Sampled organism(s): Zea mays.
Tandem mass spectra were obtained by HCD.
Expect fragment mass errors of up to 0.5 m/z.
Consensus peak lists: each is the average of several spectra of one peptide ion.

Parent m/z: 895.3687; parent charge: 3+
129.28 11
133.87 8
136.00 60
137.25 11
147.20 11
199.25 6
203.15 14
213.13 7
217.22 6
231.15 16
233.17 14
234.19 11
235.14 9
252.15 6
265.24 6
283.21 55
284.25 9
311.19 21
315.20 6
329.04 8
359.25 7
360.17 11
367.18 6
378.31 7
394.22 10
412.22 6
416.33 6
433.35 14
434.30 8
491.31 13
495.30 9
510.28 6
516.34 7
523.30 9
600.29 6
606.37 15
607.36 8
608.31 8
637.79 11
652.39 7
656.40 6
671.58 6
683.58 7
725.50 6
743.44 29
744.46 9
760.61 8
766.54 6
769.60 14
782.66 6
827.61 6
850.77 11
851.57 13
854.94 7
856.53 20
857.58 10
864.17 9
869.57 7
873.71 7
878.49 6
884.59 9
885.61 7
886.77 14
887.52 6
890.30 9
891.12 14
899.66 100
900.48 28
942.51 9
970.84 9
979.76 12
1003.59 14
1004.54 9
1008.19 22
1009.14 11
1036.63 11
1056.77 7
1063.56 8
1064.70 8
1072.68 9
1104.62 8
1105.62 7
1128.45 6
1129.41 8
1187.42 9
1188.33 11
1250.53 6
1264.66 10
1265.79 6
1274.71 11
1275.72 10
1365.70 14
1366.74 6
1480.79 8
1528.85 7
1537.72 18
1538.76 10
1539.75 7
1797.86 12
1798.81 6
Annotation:
129.28,y1-H2O
136.00,Imm-Y
147.20,y1
217.22,y2-NH3
234.19,y2
283.21,a2
311.19,b2
394.22,b3-H2O
412.22,b3
491.31,y4
523.30,b4-H2O
606.37,y5
607.36,y5 13C
652.39,b5-H2O
683.58,y11++
725.50,y6-H2O
743.44,y6
744.46,y6 13C
760.61,y13-H2O++
769.60,y13++
850.77,y14++
856.53,y7
857.58,y7 13C
899.66,y15++
979.76,y16++
1003.59,y8
1004.54,y8 13C
1008.19,y17++
1063.56,y18-H2O++
1072.68,y18++
1104.62,y9
1105.62,y9 13C
1129.41,b9-H2O
1264.66,y10
1265.79,y10 13C
1365.70,y11
1366.74,y11 13C
1480.79,y12
1537.72,y13
1538.76,y13 13C
1797.86,y15
1798.81,y15 13C
Possible sequences:
1) FYTEEGC(+57.02)PYGDTC(+57.02)TFLHDEQSK (0.99)
Modified residues: carbamidomethylation on C7 and carbamidomethylation on C13 | Monoisotopic mass: 2683.0843 Da | Backbone bonds with an ion: 19 of 21